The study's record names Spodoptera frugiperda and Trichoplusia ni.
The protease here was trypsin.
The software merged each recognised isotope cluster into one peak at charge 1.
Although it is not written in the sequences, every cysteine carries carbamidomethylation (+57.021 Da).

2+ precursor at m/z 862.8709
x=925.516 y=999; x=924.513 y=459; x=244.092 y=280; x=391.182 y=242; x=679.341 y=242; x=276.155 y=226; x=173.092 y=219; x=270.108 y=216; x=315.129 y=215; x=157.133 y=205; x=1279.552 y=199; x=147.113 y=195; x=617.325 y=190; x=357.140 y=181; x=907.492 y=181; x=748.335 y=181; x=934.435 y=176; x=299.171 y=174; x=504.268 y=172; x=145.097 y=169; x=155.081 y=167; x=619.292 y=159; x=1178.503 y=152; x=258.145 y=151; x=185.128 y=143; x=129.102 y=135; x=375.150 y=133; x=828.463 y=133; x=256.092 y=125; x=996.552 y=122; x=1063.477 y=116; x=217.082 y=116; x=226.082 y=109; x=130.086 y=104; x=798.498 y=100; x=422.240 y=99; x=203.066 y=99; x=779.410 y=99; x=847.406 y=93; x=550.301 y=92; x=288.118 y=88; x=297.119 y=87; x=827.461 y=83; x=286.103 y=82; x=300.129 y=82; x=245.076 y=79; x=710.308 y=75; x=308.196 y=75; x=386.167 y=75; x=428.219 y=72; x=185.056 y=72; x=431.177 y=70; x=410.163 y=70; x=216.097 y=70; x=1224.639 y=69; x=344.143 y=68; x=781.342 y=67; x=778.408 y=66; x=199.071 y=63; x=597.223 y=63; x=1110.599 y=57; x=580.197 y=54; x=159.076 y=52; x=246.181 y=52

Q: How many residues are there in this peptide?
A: 16 residues long.

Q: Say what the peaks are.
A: {"y3": 391.18, "y2": 276.16, "b2": 173.09, "b3-H2O": 270.11, "y11": 1279.55, "y1": 147.11, "b4-H2O": 357.14, "y6": 748.34, "y8": 934.44, "y4": 504.27, "a2": 145.10, "b2-H2O": 155.08, "y5": 619.29, "y10": 1178.50, "y2-H2O": 258.15, "y1-H2O": 129.10, "b4": 375.15, "y9": 1063.48, "y1-NH3": 130.09, "y7": 847.41, "b3": 288.12, "y13-H2O++": 710.31, "int. DESV": 431.18, "int. VED": 344.14}

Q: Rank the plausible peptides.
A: ATDSATDESVEDIDEK, 99%

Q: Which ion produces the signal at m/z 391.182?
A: The peak at m/z 391.182 comes from y3, that is, the last 3 residues (DEK), charge 1+.

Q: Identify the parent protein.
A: Serine/arginine repetitive matrix protein 1 isoform X1 (LOC118262579, A0A9R0EFP1, Spodoptera frugiperda), residues 340 to 355 (other genes whose proteins hold it: 1).

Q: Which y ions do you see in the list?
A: y1, y2, y3, y4, y5, y6, y7, y8, y9, y10 and y11.